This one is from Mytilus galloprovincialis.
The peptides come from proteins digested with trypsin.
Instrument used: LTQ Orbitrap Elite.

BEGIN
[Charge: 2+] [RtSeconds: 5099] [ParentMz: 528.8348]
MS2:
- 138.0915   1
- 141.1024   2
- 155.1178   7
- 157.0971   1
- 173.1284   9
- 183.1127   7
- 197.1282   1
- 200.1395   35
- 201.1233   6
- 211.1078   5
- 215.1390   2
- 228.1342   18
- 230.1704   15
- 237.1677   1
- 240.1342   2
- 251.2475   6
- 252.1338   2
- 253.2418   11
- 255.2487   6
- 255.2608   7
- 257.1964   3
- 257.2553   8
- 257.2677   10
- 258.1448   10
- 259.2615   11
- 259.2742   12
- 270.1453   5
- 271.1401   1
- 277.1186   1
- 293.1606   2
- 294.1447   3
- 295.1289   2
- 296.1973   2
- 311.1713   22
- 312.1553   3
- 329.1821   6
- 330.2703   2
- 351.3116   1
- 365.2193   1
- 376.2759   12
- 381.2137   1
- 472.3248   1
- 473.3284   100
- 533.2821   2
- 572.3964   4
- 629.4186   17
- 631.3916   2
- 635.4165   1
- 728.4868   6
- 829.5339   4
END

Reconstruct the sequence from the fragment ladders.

Charge 2+ and m/z 528.8348 put the neutral mass of the precursor at 1055.655 Da.

y ions: C-terminus first, starting mass water plus a proton (19.018):
y1 376.2759: +357.2581 = K(+229.16)
y2 473.3284: +97.0525 = P
y3 572.3964: +99.0680 = V
y4 629.4186: +57.0222 = G
y5 728.4868: +99.0682 = V
y6 829.5339: +101.0471 = T
Final y -> MH+: 227.13 = a mass that would fit A + R, or L/I + N, or Q + V

Starting from a proton (1.007), the b series reads from the N-terminus:
b2 228.1342: +227.1269 = a mass that would fit A + R, or L/I + N, or Q + V
b3 329.1821: +101.0479 = T

From these steps alone: [gap 227.1269]TVGVPK[TMT6plex].

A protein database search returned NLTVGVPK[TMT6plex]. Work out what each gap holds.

NL accounts for the 227.1269 gap (calc. 227.127).
The peptide's calculated mass is 1055.654 Da.

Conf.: high, 99%
Fragment assignments:
y2	473.33
a2	200.14
b3-H2O	311.17
b2	228.13
y4	629.42
cleaved tag	230.17
y1	376.28
int(TVG)	258.14
int(TV-CO)	173.13
int(TV-H2O)	183.11
y5	728.49
b3	329.18
int(TV)	201.12
b2-NH3	211.11
y3	572.40
y6	829.53
b3-NH3	312.16
int(LT)	215.14
int(TVG-H2O)	240.13
int(VG)	157.10
int(VP)	197.13